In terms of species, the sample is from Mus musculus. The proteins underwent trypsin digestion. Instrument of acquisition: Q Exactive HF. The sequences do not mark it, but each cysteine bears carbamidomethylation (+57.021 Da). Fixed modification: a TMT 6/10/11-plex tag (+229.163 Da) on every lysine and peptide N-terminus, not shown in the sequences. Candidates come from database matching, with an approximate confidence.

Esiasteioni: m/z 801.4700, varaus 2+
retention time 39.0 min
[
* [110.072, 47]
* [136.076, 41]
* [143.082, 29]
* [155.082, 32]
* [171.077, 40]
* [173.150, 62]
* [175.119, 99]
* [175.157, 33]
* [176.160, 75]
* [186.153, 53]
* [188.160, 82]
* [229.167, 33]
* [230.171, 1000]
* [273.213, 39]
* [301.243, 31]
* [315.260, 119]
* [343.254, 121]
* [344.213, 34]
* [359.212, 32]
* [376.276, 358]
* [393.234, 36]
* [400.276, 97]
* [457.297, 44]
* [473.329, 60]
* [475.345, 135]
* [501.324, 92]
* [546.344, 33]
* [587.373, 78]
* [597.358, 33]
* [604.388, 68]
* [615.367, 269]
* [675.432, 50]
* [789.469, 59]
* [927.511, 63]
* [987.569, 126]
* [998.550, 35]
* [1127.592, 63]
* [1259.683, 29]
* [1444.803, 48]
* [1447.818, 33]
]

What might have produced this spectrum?
LGTNPTNAEVK - secure, 99%

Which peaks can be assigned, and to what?
230.171,tag ion
315.260,a_1+
343.254,b_1+
376.276,y_1+
400.276,b_2+
473.329,a_3+
475.345,y_2+
501.324,b_3+
587.373,a_4+
597.358,b_4-H2O+
604.388,y_3+
615.367,b_4+
789.469,y_5+
927.511,b_7+
987.569,y_7+
998.550,b_8+
1127.592,b_9+
1259.683,y_10+

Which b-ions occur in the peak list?
b1, b2, b3, b4, b7, b8 and b9.

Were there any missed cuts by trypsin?
No missed sites.

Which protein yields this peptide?
Myosin light chain 1/3, skeletal muscle isoform (Myl1, P05977), residues 76 to 86.

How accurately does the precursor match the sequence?
Against the calculated m/z of 801.4668, the error is +4.0 ppm.